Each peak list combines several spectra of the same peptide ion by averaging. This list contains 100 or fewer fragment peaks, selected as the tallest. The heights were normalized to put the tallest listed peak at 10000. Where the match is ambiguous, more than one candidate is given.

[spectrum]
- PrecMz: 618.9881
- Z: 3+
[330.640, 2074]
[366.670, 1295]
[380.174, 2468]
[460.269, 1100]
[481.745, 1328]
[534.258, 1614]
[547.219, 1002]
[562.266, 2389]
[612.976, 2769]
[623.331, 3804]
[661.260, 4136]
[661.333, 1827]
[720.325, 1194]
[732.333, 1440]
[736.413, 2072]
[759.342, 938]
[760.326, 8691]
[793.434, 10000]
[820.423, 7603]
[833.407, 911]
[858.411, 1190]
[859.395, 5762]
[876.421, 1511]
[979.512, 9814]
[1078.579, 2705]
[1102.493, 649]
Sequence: QSPGGHNVVWGLYEAIK [probable]
Chemical formula: C85H127N23O24
Monoisotopic mass: 1853.9424 Da
Matched intensity: 90%
Bonds covered: 7 of 16
Order taken from the database: Q1-S2, P3-V8, E14-K17
Fragment ions: [(330.640, "b7-H2O^2"), (380.174, "b8-H2O^2"), (460.269, "y4"), (481.745, "y8-NH3^2"), (547.219, "b6-NH3"), (562.266, "internal PGGHNV"), (612.976, "precursor-H2O^3"), (623.331, "y5"), (661.260, "b7-NH3"), (736.413, "y6"), (759.342, "b8-H2O"), (760.326, "b8-NH3"), (793.434, "y7"), (820.423, "y15^2"), (858.411, "b9-H2O"), (859.395, "b9-NH3"), (876.421, "b9"), (979.512, "y8"), (1078.579, "y9"), (1102.493, "b11-NH3")]

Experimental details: organism=Zea mays. Frag. method: CID.